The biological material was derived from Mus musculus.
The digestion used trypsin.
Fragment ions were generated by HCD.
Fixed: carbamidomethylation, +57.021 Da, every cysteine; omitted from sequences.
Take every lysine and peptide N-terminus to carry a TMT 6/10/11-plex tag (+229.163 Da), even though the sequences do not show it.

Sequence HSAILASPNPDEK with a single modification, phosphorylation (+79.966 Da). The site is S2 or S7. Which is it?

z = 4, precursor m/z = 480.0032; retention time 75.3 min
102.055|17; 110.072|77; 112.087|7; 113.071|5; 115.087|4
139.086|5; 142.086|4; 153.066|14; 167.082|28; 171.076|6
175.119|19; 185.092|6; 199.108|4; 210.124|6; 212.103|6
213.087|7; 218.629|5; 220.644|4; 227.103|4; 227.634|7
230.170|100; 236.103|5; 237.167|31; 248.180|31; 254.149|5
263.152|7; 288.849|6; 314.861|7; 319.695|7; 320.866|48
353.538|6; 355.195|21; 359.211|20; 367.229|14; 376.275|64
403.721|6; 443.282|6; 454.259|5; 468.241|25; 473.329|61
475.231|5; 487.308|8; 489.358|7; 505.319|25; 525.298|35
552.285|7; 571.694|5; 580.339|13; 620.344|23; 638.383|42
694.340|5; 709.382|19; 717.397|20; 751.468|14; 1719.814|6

The site of modification is S7; the peptide is HSAILAS(ph)PNPDEK. ion(s): b3+ at 525.298, b4+ at 638.383 and b5+ at 751.468 | fits: S7 | does not fit: S2.

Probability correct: 99%
Fragment ions: y1+ 376.275; y2+ 505.319; y3+ 620.344; y4+ 717.397; b1+ 367.229; b2+ 454.259; b2++ 227.634; b3+ 525.298; b3++ 263.152; b4+ 638.383; b4++ 319.695; b5+ 751.468; y2-H2O+ 487.308; b2-H2O++ 218.629; b3-H2O++ 254.149; immonium E 102.055; immonium H 110.072; whole tag 230.170